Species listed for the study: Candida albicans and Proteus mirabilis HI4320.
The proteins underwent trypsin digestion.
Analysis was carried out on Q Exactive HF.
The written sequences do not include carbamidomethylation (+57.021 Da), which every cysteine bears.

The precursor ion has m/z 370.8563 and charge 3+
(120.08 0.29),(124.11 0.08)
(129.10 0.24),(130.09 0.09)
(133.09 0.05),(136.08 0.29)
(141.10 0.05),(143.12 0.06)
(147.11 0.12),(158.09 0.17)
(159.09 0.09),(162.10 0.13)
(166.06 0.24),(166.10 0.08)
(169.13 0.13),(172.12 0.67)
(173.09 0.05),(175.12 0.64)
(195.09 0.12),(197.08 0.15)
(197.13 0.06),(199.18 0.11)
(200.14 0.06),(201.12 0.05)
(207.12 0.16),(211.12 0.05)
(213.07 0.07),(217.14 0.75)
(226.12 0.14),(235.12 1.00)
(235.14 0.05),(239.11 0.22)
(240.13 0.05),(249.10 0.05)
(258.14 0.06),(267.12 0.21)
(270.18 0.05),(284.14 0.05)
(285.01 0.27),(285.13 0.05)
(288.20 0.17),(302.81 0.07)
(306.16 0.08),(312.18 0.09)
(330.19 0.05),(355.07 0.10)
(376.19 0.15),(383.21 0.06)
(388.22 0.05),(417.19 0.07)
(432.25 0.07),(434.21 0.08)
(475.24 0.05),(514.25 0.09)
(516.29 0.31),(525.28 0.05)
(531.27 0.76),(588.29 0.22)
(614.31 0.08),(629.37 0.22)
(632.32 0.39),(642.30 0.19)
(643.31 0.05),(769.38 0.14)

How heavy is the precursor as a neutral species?
1109.547 Da. Working: subtract the proton mass 1.00728 from the m/z, then multiply by 3.

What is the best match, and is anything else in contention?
{"MLPHTPQMR": "firm, 99%"}

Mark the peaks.
y1-NH3 = 158.09; y1 = 175.12; a2 = 217.14; y2 = 306.16; y6-H2O 2+ = 376.19; y3-NH3 = 417.19; y3 = 434.21; y4-NH3 = 514.25; y4 = 531.27; y5-H2O = 614.31; y5 = 632.32; y6 = 769.38

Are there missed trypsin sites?
No.

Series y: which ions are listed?
y1, y2, y3, y4, y5 and y6.